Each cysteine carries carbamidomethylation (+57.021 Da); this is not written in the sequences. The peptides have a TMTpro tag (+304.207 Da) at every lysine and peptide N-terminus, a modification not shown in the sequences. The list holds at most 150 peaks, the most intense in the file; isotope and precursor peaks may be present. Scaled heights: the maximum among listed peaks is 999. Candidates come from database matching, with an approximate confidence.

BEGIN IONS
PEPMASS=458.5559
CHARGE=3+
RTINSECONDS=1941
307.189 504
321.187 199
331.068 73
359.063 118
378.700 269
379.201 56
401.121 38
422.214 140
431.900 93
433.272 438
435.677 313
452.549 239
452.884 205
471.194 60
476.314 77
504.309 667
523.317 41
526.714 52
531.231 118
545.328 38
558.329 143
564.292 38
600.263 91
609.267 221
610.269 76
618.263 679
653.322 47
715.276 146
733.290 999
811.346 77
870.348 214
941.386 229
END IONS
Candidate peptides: {"QAHDSLY[Phospho]R": "99%"}
PTMs: phosphorylation on Y7
Error: -0.2 ppm
Protein match: Protein tweety homolog 3 (TTYH3, Q9C0H2)
Position in protein: 433-440
Species: Homo sapiens
Order not fixed by the main ion series: L6-R8
Peak annotations: 321.187 -> b3²⁺ | 378.700 -> b4²⁺ | 379.201 -> b4²⁺ iso1 | 401.121 -> y2-NH3 | 422.214 -> b5²⁺ | 433.272 -> b1 | 435.677 -> y6²⁺ | 452.549 -> p-H2O³⁺ | 452.884 -> p-H2O³⁺ iso1 | 471.194 -> y7²⁺ | 476.314 -> a2 | 504.309 -> b2 | 531.231 -> y3 | 618.263 -> y4 | 715.276 -> y5-H2O | 733.290 -> y5 | 870.348 -> y6 | 941.386 -> y7

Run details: Source organism: Homo sapiens. Experimental condition: strain: NCI-H358; material: cells; mixed: parental and AMG510-resistant cells, untreated or AMG510-treated, 3 replicates each. Protease used: trypsin. Data acquired on Q Exactive.